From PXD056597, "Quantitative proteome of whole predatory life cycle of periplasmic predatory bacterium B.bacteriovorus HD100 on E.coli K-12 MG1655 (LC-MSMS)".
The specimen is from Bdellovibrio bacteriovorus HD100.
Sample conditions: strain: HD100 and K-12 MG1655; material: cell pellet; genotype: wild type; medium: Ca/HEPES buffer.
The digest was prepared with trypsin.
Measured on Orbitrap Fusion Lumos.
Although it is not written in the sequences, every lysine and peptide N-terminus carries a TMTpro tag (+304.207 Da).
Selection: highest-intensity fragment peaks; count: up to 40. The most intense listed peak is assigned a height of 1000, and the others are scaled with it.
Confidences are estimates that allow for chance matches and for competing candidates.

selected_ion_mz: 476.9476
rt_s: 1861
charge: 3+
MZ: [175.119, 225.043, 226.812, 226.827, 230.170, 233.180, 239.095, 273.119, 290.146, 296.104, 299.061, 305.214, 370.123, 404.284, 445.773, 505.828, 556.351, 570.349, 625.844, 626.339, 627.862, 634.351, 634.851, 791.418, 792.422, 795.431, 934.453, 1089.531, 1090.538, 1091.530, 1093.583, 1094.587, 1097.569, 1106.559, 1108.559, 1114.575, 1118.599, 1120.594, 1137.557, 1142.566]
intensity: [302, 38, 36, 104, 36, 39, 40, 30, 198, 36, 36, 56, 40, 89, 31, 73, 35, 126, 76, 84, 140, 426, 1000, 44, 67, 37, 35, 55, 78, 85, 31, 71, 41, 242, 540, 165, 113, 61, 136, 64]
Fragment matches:
175.12 y1
273.12 y2-NH3
290.15 y2
305.21 intact tag
404.28 b1
505.83 b4^2+
570.35 b5^2+
627.86 b6^2+
Best candidate: VSSKEDR (prob. 0.95)
Modified residues: only the fixed ones
Calculated mass: 1427.8229 Da
Mass error: -1.4 ppm
Matched intensity: 21%
Bond coverage: 4 of 6
Taxon: Bdellovibrio bacteriovorus
Precursor neutral mass: 1427.821 Da